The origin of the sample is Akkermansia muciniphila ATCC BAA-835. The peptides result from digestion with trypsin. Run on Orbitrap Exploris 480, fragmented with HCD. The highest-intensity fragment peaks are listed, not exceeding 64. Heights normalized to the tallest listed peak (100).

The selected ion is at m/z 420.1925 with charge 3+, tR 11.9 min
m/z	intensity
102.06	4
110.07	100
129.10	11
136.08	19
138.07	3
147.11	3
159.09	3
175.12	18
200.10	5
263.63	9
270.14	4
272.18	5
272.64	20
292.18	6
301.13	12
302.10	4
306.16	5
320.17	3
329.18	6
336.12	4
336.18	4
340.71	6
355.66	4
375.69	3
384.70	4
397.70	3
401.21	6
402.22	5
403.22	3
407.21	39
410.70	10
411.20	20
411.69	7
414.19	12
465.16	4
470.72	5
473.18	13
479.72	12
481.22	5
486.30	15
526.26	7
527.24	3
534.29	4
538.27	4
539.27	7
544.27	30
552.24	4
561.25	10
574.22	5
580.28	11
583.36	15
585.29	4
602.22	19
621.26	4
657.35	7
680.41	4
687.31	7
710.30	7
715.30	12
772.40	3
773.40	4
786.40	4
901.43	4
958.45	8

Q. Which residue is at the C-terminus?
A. R, arginine.

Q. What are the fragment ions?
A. 175.12 -> y1 +R; 306.16 -> y2 +M; 407.21 -> y3 +T; 544.27 -> y4 +H; 272.64 -> y4^2; 657.35 -> y5 +L; 329.18 -> y5^2; 786.40 -> y6 +E; 901.43 -> y7 +D; 958.45 -> y8 +G; 479.72 -> y8^2; 561.25 -> y9^2 +Y; 301.13 -> b2 +HY; 473.18 -> b4 +GD; 602.22 -> b5 +E; 715.30 -> b6 +L; 526.26 -> y4-H2O; 527.24 -> y4-NH3; 263.63 -> y4-H2O^2; 320.17 -> y5-H2O^2; 384.70 -> y6-H2O^2; 470.72 -> y8-H2O^2; 574.22 -> a5; 687.31 -> a6; 414.19 -> precursor-H2O^3; 302.10 -> int. GDE; 336.12 -> int. YGD; 465.16 -> int. YGDE; 102.06 -> imm(E); 110.07 -> imm(H); 136.08 -> imm(Y)

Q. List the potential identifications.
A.
1. HYGDELHTMR [0.99]
Another precursor seems to contribute: QSHGAVPPPTLR, charge 3, m/z 420.57; its peaks: 481.22 -> b5; 486.30 -> y4; 580.28 -> b6; 583.36 -> y5; 680.41 -> y6